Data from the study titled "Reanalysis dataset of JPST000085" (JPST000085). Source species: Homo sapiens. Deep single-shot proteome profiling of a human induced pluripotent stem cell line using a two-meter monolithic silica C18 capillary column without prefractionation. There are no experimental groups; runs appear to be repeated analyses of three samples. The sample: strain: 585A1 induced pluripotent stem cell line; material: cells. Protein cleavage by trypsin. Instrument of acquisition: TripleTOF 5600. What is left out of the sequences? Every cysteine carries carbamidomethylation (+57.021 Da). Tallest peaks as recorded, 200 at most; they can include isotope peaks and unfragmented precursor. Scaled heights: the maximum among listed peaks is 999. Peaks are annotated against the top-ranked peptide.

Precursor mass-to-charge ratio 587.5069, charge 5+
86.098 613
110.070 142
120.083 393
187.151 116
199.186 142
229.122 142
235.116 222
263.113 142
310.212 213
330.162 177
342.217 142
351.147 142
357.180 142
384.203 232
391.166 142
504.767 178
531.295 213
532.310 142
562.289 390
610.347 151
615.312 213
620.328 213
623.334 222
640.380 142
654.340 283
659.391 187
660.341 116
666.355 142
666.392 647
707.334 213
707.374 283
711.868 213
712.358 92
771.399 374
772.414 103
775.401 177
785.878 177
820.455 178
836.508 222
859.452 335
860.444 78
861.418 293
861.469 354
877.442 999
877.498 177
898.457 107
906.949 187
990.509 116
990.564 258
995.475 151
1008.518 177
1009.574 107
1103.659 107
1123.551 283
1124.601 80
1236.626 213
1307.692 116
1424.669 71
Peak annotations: 659.39 (y5); 1008.52 (y8 +FSD); 504.77 (y8++); 1123.55 (y9 +D); 562.29 (y9++); 1236.63 (y10 +I); 1307.69 (y11 +A); 654.34 (y11++); 711.87 (y12++ +D); 906.95 (y15++ +DQF); 310.21 (b3 +IPV); 666.39 (b6 +IEN); 836.51 (b8 +LG); 990.51 (y8-H2O); 990.56 (b10-H2O); 1103.66 (b11-H2O); 357.18 (int IEN); 391.17 (int DQF); 86.10 (immonium L/I); 120.08 (immonium F)
Match: IPVIENLGATLDQFDAIDFSDNEIRK
Confidence in the match: fairly confident, 90%
Could also be: none
Modified residues: none | Calculated monoisotopic mass: 2932.4818 Da | Mass error: +5.5 ppm | Share of listed intensity explained: 40% | Bond coverage: 10 of 25 | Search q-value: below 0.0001 | Observed mass: 2932.498 Da | Order not fixed by the main ion series: I1-V3, I4-N6, L7-G8, A9-L11, D12-F14, F19-D21, N22-K26